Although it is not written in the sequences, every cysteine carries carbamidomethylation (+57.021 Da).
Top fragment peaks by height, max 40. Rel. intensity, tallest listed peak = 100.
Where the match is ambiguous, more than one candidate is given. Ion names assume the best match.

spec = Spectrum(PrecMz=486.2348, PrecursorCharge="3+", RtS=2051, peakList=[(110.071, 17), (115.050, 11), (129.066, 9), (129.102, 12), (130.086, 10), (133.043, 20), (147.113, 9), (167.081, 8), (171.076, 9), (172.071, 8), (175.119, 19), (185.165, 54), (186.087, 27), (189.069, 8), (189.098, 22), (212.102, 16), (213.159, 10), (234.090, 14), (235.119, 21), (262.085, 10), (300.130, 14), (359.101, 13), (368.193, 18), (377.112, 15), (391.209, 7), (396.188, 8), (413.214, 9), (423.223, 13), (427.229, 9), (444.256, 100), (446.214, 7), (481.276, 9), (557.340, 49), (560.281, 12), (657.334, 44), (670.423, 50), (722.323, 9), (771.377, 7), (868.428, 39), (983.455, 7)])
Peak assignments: 147.113 y1; 423.223 y3; 560.281 y4; 657.334 y5; 771.377 y6; 868.428 y7; 983.455 y8; 213.159 b2; 129.102 y1-H2O; 130.086 y1-NH3; 185.165 a2; 359.101 internal CTD-H2O; 377.112 internal CTD; 446.214 internal PNPH; 722.323 internal PNPHFE; 110.071 imm H; 133.043 imm C(cam)
Rank 1: VICTDPNPHFEK, high
Elemental formula: C64H97N17O20S
Monoisotopic mass: 1455.6816 Da
Precursor mass error: +0.6 ppm
Share of listed intensity explained: 40%
Precursor neutral mass: 1455.683 Da
Further peaks fit a co-eluting peptide: GGGQIIPTAR, charge 2, m/z 485.28; its peaks: 115.050 b2; 172.071 b3; 175.119 y1; 300.130 b4; 413.214 b5; 444.256 y4; 557.340 y5; 670.423 y6

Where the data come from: The specimen is from Sparus aurata. Digestion was done with trypsin. Which instrument? Q Exactive.